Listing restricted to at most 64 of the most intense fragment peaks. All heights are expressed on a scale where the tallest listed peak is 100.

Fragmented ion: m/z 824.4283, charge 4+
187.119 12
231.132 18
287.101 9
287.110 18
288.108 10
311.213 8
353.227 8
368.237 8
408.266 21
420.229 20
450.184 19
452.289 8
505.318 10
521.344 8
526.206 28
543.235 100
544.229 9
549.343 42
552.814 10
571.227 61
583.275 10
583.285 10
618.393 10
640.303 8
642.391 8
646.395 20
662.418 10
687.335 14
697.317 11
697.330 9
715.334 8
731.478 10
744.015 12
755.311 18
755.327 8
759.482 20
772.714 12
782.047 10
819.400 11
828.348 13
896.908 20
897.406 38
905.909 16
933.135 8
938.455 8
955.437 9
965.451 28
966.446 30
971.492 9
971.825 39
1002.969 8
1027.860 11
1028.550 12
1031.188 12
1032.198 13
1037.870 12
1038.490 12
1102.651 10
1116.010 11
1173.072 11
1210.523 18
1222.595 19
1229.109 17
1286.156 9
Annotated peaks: 543.235 a5; 571.227 b5; 549.343 internal PPQIL; 897.406 b17-17(2+); 966.446 b9 isotope; 965.451 b9; 896.908 b17-18(2+); 646.395 internal PPPQIL; 1210.523 b12; 755.311 b7; 905.909 b17(2+); 744.015 b21(3+); 819.400 b23(3+); 971.492 b27(3+); 287.101 b3; 452.289 internal PQIL; 1002.969 b19(2+)
Possible identities: {"DGNFHPSPLMGGFGMKHPPPQILIKNTPVPA": "probable, 90%"}
PTMs: none
Elemental formula: C151H232N40O39S2
Theoretical neutral mass: 3293.6842 Da
Mass error: -0.0 ppm
Bonds covered: 10 of 30
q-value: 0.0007
Order not shown by the fragments: D1-N3, F4-H5, P6-S7, P8-L9, M10-G12, F13-H17, P20-Q21, I24-T27, P28-A31

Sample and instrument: Sample details: organism: adeno-associated virus (recombinant vector); strain: AAV serotype 5; material: purified recombinant AAV vector preparation. Proteolysis was carried out with Asp-N. The spectra were recorded on timsTOF fleX MALDI-2.